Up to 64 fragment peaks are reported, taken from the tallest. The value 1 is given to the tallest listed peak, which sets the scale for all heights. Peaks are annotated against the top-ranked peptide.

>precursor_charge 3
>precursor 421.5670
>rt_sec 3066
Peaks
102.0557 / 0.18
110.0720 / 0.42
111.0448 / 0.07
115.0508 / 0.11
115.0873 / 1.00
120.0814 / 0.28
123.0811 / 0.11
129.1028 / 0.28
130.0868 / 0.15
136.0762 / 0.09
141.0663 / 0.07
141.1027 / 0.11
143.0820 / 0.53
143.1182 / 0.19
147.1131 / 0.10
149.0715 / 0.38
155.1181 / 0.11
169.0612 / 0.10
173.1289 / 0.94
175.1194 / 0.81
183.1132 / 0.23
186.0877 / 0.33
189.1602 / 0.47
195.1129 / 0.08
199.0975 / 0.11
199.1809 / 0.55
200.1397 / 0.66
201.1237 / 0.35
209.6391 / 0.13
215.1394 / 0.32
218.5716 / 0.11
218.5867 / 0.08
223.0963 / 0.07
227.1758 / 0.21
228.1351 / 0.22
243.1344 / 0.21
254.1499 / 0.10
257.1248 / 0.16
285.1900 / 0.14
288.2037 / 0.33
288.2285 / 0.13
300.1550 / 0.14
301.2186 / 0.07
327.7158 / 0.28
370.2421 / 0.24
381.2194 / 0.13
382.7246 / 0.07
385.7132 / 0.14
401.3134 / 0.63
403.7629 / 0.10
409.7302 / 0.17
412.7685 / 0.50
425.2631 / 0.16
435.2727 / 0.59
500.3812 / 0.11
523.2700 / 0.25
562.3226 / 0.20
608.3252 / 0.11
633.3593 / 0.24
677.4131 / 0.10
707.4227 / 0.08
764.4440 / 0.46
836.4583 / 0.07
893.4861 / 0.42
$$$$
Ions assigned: 175.1194 y1, 288.2037 y2, 435.2727 y3, 677.4131 y4, 764.4440 y5, 382.7246 y5++, 893.4861 y6, 143.0820 b2, 257.1248 b3, 115.0873 a2, 102.0557 E immonium, 120.0814 F immonium
Peptide call: AANLESK[GG]FLR
Confidence: very strong
Next best: none found
PTMs: a diglycine remnant of ubiquitin on K7
Molecular formula: C55H91N17O17
Calculated mass: 1261.6779 Da
Error: +1.0 ppm
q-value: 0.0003
Protein match: Nucleosome assembly protein 1-like 2 (NAP1L2, Q9ULW6)
Species: Homo sapiens
Stretches of unproven order: none

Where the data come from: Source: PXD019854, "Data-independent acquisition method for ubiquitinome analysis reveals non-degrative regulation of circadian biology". Sample source (organism): Homo sapiens. The proteins underwent trypsin digestion. Tandem mass spectra were obtained on Q Exactive by means of HCD fragmentation.